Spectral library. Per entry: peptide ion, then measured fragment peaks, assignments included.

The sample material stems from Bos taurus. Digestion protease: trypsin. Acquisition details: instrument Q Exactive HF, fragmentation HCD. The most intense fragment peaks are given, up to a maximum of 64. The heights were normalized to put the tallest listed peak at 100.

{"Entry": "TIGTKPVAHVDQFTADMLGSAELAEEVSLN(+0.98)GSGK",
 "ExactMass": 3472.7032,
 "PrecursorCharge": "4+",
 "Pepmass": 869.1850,
 "peak_list": {"841.43": [100, "b_16 2+"], "906.95": [63, "b_17 2+"], "463.21": [54, "y_5"], "771.44": 53, "663.33": [47, "y_7"], "1091.52": [38, "y_11"], "1088.55": 36, "1020.48": [32, "y_10"], "762.40": [30, "y_8"], "1087.55": 25, "891.44": [24, "y_9"], "576.30": [23, "y_6"], "201.09": [23, "internal AE"], "1028.56": 21, "348.19": [20, "y_4"], "963.49": [20, "b_18 2+"], "827.47": 19, "1135.56": [18, "b_22 2+"], "1026.52": [16, "b_20-H2O 2+"], "187.14": [15, "a_2"], "1027.55": 13, "1204.61": [13, "y_12"], "992.00": [12, "b_19 2+"], "937.41": 11, "1062.56": 11, "1035.51": [11, "b_20 2+"], "386.22": 11, "643.00": 11, "215.14": [10, "b_2"], "1141.67": 10, "1029.55": 9, "185.13": [9, "internal LA"], "1276.65": 9, "1002.47": [9, "y_10-H2O"], "936.91": 9, "1159.57": 9, "204.13": [9, "y_2"], "276.10": 9, "1333.64": [8, "y_13"], "291.17": [8, "y_3"], "913.51": 8, "697.88": [8, "b_13 2+"], "288.12": [8, "internal TAD"], "159.09": 8, "240.13": 8, "1012.06": 8, "1093.50": 7, "561.29": [7, "b_16 3+"], "1043.96": 7, "1043.47": 7, "873.42": 7, "976.54": 7, "1062.04": [7, "b_21-H2O 2+"], "173.09": [7, "internal TA"], "708.36": 7, "748.40": [7, "b_14 2+"], "198.09": 7, "805.42": 7, "661.67": [6, "b_19 3+"], "330.13": [6, "internal AEE"], "783.92": [6, "b_15 2+"], "129.10": [6, "y_1-H2O"], "314.17": [6, "internal AEL"], "1013.50": 6}}
ID confidence: confident